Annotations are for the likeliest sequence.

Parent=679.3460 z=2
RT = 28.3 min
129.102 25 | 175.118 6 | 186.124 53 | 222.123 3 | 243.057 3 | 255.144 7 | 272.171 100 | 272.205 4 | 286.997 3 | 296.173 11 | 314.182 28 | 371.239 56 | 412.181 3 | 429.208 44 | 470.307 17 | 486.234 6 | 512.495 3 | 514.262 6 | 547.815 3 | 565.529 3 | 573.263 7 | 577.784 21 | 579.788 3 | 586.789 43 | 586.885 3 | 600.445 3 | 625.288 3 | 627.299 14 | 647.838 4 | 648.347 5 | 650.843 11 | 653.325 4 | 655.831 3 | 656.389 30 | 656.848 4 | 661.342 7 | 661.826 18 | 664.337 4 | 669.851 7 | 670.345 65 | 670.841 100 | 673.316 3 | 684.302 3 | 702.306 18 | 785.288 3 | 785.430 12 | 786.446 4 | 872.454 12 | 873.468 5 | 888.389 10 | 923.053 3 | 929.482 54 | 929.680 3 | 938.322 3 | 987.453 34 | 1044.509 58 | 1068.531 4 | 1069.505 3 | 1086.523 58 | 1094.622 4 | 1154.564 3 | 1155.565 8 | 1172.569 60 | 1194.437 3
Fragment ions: y1 (175.118); b2 (186.124); y2-17 (255.144); y2 (272.171); b3-18 (296.173); b3 (314.182); y3 (371.239); b4-17 (412.181); b4 (429.208); y4 (470.307); b5 (486.234); internal-EWVV (514.262); b6 (573.263); y10-18(2+) (577.784); y10(2+) (586.789); y11(2+) (650.843); y5 (656.389); precursor-18(2+) (670.345); precursor-17(2+) (670.841); b7-18 (684.302); b7 (702.306); y6 (785.430); y7 (872.454); b8 (888.389); y8 (929.482); b9 (987.453); y9 (1044.509); b10-17 (1069.505); b10 (1086.523); y10-18 (1154.564); y10 (1172.569)
Interpretation: GKQDGSEWVVPR
Chance of being right: 99%
Modified residues: none
Formula: C59H92N18O19
Precursor error: -0.9 ppm
Matched intensity: 85%
Bond coverage: 11 of 11
Measured neutral mass: 1356.677 Da
Order taken from the database: none

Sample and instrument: Sample conditions: run type: standard. MS/MS fragmentation: HCD. Source: synthetic peptides.